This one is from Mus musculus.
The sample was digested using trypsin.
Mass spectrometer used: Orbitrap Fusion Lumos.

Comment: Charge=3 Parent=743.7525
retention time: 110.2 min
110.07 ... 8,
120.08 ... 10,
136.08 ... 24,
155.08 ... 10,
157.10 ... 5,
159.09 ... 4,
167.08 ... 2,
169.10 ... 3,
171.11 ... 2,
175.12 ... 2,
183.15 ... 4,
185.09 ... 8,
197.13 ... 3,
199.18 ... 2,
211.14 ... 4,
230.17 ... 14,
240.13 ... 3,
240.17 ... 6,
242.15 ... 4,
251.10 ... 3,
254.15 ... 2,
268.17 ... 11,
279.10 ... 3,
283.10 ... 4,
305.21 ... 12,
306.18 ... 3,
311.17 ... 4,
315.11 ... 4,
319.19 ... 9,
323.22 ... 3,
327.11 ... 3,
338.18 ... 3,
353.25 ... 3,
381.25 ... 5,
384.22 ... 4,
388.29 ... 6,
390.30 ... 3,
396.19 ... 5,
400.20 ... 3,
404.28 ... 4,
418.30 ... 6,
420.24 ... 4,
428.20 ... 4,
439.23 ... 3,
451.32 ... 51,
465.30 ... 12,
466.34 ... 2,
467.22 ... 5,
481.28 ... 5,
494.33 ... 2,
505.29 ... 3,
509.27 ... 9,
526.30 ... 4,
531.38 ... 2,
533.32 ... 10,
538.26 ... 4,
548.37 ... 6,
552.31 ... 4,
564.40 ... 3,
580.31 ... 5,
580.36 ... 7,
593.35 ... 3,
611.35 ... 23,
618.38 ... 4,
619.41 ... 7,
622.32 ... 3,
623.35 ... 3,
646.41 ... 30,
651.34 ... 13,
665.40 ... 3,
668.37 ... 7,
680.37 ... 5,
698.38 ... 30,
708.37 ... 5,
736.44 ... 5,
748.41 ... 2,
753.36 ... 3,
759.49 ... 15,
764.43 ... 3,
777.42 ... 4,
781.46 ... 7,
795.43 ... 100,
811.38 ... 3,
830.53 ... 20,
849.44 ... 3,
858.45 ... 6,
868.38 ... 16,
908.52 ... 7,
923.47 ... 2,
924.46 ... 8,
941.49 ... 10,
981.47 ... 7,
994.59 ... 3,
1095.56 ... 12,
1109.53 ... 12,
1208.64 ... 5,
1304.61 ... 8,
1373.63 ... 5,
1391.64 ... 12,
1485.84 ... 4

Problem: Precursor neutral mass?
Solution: Multiplying (m/z − 1.00728) by 3 gives a neutral mass of 2228.236 Da.

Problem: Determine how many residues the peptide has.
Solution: The peptide has 19 residues.

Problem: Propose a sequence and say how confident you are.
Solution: LGNAGIAALC[Carbamidomethyl]PGLLLPSC[Carbamidomethyl]K[TMTpro]
ID confidence: confident

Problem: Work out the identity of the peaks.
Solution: int. PG = 155.08; int. PS-28 = 157.10; int. PS-18 = 167.08; b_2 = 171.11; int. LP-28 = 183.15; int. PS = 185.09; int. LP = 211.14; int. AGI = 242.15; int. PGL = 268.17; intact tag = 305.21; y_2^2 = 306.18; int. C[Carbamidomethyl]PG = 315.11; b_4-18 = 338.18; int. PGLL = 381.25; b_5-17 = 396.19; int. LC[Carbamidomethyl]PG = 428.20; y_1 = 451.32; int. PGLLL = 494.33; b_6-17 = 509.27; b_6 = 526.30; b_7-17 = 580.31; y_2 = 611.35; b_8-17 = 651.34; b_8 = 668.37; y_3-18 = 680.37; y_3 = 698.38; b_9-17 = 764.43; y_4-18 = 777.42; b_9 = 781.46; y_4 = 795.43; y_5 = 908.52; b_10-18 = 923.47; b_10-17 = 924.46; b_10 = 941.49; b_12 = 1095.56; b_13 = 1208.64

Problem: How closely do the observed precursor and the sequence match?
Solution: m/z calculated: 743.7521. Resulting error: +0.5 ppm.

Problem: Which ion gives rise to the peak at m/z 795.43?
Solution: The signal at m/z 795.43 corresponds to y_4, namely the last 4 residues (PSCK), charge 1+.

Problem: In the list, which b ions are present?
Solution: b2, b6, b8, b9, b10, b12 and b13.

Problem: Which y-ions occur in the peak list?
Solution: y1, y2, y3, y4 and y5.